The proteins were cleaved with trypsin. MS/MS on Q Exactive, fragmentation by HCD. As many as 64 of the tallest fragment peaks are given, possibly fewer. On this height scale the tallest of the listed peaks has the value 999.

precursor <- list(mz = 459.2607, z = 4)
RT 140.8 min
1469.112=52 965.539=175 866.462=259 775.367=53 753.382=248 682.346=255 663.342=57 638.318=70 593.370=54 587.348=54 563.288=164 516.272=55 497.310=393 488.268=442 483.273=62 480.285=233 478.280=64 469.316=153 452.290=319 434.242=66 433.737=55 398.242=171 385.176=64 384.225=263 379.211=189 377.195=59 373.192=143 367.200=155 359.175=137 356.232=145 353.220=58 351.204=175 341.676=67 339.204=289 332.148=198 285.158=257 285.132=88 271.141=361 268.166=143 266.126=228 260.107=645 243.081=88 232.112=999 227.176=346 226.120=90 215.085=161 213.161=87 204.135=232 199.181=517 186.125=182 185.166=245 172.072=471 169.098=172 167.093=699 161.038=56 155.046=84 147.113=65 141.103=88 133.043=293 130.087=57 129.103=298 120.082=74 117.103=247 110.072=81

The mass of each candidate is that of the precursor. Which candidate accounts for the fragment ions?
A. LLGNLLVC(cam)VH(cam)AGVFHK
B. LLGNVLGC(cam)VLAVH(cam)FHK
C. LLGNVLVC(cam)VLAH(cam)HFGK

C, i.e. LLGNVLVC(cam)VLAH(cam)HFGK. Matched ions (b and y): 3 for A, 4 for B and 16 for C.

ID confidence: strong
Peak assignments: 110.072 is immonium H, 120.082 is immonium F, 129.103 is y1-18, 130.087 is y1-17, 133.043 is immonium C(cam), 147.113 is y1, 186.125 is y2-18, 199.181 is a2, 204.135 is y2, 227.176 is b2, 271.141 is int. GNV, 285.158 is int. LGN, 341.676 is y5^2, 351.204 is y3, 359.175 is int. VC(cam)V, 373.192 is int. LVC(cam), 377.195 is y6^2, 379.211 is int. LAH(cam), 384.225 is int. LGNV, 398.242 is b4, 433.737 is y7^2, 469.316 is a5, 478.280 is int. VLAH(cam), 480.285 is b5-17, 483.273 is y8^2, 488.268 is y4, 497.310 is b5, 516.272 is int. LAH(cam)H, 563.288 is y9^2, 593.370 is b6-17, 682.346 is y5, 753.382 is y6, 866.462 is y7, 965.539 is y8